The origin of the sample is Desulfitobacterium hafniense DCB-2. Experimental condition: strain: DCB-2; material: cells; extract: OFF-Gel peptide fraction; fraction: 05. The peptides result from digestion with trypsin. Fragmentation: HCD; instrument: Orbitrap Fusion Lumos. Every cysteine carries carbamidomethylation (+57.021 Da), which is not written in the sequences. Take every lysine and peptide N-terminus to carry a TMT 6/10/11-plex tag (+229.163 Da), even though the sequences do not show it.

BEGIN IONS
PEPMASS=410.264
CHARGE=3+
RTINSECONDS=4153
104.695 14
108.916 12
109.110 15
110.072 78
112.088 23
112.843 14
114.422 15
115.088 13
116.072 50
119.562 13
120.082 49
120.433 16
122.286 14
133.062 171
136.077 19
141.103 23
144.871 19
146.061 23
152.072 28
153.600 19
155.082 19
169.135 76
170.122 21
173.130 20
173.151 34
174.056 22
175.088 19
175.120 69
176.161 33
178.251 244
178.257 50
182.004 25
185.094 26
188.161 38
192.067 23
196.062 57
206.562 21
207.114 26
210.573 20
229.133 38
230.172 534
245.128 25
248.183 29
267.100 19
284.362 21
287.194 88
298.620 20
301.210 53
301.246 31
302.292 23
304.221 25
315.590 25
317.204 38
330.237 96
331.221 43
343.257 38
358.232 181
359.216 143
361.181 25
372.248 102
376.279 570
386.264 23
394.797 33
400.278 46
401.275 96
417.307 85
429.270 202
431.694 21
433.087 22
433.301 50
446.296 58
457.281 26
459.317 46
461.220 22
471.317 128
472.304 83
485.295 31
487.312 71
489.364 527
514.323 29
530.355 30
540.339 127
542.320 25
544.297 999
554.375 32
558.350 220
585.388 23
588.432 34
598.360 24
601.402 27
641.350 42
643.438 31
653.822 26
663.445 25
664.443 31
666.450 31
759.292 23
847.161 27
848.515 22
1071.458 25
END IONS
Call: GAADPVIK
P(correct): 0.99
Other candidates: n/a
PTMs: only the fixed ones
Formula: C50[13C]8H99N11[15N]2O15
Intensity explained: 48%
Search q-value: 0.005
Source protein: Peptide-binding protein (Dhaf_0254, B8G0Q3)
Location: 4-11
Neutral mass: 1227.770 Da
Peak assignments: 376.279 -> y1+ | 489.364 -> y2+ | 588.432 -> y3+ | 287.194 -> b1+ | 358.232 -> b2+ | 429.270 -> b3+ | 544.297 -> b4+ | 641.350 -> b5+ | 330.237 -> a2+ | 401.275 -> a3+ | 230.172 -> intact tag